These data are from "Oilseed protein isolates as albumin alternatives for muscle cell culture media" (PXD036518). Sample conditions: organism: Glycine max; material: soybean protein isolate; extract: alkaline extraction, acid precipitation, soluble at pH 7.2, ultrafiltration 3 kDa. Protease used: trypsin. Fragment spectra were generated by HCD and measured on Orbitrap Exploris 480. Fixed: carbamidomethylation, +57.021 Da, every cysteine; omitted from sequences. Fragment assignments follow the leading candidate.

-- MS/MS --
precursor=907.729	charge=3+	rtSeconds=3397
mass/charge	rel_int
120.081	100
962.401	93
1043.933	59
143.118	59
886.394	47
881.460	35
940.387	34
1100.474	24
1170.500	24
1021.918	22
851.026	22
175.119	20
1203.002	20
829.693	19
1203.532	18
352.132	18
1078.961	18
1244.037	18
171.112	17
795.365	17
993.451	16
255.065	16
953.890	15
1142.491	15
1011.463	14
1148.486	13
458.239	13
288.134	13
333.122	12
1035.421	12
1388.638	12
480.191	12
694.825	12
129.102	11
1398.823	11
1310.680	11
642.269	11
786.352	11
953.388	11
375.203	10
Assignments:
mz,ion
175.119,y1 +R
881.460,y7
962.401,y16^2
1043.933,y17^2 +Y
1100.474,y18^2 +I
851.026,y21^3 +FGM[+15.9949]
171.112,b2 +GI
375.203,b4 +FG
953.388,y16-H2O^2
953.890,y16-NH3^2
1035.421,y17-NH3^2
458.239,b5-CH4SO
143.118,a2
886.394,parent-CH4SO^3
352.132,int FGM[+15.9949]
120.081,imm(F)
Candidate: GIFGM[+15.9949]IYPGCPSTFEEPQQPQQR and a calcium ion in place of two protons (+37.947 Da), position not fixed by the fragments
Estimated confidence: 0.40
Observed mass: 2720.165 Da